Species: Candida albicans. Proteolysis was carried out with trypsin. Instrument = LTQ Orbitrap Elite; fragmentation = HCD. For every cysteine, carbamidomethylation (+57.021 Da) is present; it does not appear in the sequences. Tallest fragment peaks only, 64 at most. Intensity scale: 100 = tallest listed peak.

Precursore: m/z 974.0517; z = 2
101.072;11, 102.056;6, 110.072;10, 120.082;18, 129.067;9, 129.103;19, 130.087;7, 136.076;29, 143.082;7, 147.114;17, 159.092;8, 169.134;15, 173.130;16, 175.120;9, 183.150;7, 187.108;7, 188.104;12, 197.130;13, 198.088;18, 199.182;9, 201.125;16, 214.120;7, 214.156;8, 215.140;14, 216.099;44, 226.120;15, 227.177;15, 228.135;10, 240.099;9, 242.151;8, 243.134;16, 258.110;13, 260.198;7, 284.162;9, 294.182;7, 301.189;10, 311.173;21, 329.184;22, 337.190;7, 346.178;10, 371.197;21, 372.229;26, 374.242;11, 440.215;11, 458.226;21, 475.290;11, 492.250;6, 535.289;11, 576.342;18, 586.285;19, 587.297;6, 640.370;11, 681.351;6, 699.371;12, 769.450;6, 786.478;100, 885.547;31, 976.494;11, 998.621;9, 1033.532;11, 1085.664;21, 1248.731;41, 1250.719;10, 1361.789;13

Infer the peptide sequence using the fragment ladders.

The 2+ precursor at m/z 974.0517 corresponds to a neutral mass of 1946.089 Da.

Start at 19.018 (water plus a proton) and follow the y series from the C-terminus:
y1 147.114: +128.096 = K
y2 260.198: +113.084 = L/I
y3 374.242: +114.044 = N
y4 475.290: +101.048 = T
y5 576.342: +101.052 = T
y7 786.478: +210.136 = a gap that fits L/I + P (order open)
y8 885.547: +99.069 = V
y9 998.621: +113.074 = L/I
y10 1085.664: +87.043 = S
y11 1248.731: +163.067 = Y
Delta mass, final y ion to intact peptide (MH+): 698.37 = unidentified residues

The b-ion series, read from the N-terminus, with a start of 1.007 (one proton):
b2 216.099: +215.092 = a gap that fits N + T, or Q + S (order open)
b3 329.184: +113.085 = L/I
b4 458.226: +129.042 = E
b5 586.285: +128.059 = Q
b6 699.371: +113.086 = L/I

That gives [215.092 Da]LEQLYSLV[210.136 Da]TTNLK; these steps do not settle the rest. I and L are not distinguished.

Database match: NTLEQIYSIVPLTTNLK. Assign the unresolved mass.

- NT: calculated 215.091, observed 215.092
- PL: calculated 210.137, observed 210.136
Peptide mass: 1946.072 Da (calculated).

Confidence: confident
Ions assigned:
101.072  imm(Q)
102.056  imm(E)
129.103  y1-H2O
130.087  y1-NH3
136.076  imm(Y)
147.114  y1
169.134  int(VP-CO)
173.130  int(SI-CO)
188.104  a2
197.130  int(VP)
198.088  b2-H2O
201.125  int(SI)
214.156  int(QI-CO)
215.140  int(TL)
216.099  b2
228.135  int(NL)
240.099  int(EQ-H2O)
242.151  int(QI)
243.134  int(LE)
258.110  int(EQ)
260.198  y2
301.189  a3
311.173  b3-H2O
329.184  b3
371.197  int(LEQ)
374.242  y3
440.215  b4-H2O
458.226  b4
475.290  y4
492.250  int(QIYS)
576.342  y5
586.285  b5
640.370  int(PLTTNL)
699.371  b6
769.450  y7-NH3
786.478  y7
885.547  y8
998.621  y9
1085.664  y10
1248.731  y11